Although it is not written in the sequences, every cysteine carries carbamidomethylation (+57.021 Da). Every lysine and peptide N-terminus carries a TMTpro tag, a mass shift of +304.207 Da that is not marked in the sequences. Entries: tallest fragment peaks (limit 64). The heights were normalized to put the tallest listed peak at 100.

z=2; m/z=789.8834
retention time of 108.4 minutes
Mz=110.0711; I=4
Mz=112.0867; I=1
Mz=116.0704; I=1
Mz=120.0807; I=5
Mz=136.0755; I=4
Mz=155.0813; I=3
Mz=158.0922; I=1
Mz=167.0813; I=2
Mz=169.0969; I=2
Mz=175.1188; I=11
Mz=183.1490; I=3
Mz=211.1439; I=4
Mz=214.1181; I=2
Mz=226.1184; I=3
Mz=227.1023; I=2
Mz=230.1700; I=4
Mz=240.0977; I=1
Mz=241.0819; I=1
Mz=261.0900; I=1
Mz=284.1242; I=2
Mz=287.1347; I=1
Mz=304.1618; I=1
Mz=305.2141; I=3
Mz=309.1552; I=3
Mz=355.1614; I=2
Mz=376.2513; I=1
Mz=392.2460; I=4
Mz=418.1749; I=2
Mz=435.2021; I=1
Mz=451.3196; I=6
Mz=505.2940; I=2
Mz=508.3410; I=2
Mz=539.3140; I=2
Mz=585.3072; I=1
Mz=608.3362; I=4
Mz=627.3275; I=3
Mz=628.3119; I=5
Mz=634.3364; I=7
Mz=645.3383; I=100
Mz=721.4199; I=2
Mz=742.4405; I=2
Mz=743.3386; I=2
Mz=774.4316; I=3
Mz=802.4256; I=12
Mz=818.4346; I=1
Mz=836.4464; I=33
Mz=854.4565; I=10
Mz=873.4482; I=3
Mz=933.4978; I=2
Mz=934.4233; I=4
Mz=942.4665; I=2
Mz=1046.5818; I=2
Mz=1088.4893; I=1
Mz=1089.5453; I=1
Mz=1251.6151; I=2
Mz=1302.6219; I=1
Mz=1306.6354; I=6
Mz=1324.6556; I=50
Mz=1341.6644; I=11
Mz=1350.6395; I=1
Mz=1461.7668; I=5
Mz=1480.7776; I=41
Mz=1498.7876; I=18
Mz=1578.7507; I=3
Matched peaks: 175.12 (y(1) +R); 304.16 (y(2) +E); 435.20 (y(3) +M); 645.34 (y(5) +PL); 873.45 (y(7) +LD); 392.25 (b(1) +S); 539.31 (b(2) +F); 934.42 (b(5) +S[Phospho]LD); 158.09 (y(1)-NH3); 287.13 (y(2)-NH3); 418.17 (y(3)-NH3); 627.33 (y(5)-H2O); 628.31 (y(5)-NH3); 743.34 (y(6)-NH3); 942.47 (y(8)-H3PO4); 1089.55 (y(9)-H3PO4); 608.34 (b(3)-H3PO4); 721.42 (b(4)-H3PO4); 836.45 (b(5)-H3PO4); 933.50 (b(6)-H3PO4); 1046.58 (b(7)-H3PO4); 1578.75 (precursor); 183.15 (PL-CO internal); 211.14 (PL internal); 261.09 (ME internal); 112.09 (imm(R-NH3)); 120.08 (imm(F)); 305.21 (cleaved tag)
Candidates, best first:
1. SFS[Phospho]LDPLMER, 99%
Elemental formula: C60[13C]7H109N14[15N]2O23PS
Theoretical neutral mass: 1577.7485 Da
Error: +2.3 ppm
Matched intensity: 49%
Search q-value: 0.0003
Precursor neutral mass: 1577.752 Da

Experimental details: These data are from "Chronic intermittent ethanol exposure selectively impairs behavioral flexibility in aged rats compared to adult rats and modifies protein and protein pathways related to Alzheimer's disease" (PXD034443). This one is from Rattus norvegicus. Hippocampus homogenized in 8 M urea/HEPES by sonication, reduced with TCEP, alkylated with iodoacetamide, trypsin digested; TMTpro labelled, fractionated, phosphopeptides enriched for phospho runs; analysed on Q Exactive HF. Sample conditions: material: hippocampus; time: young adult (8 weeks old at start); extract: phosphopeptide enrichment; tmt mix: ethanol gavage and water gavage rats; fraction: 3. Cleaved with trypsin. MS instrument: Q Exactive HF.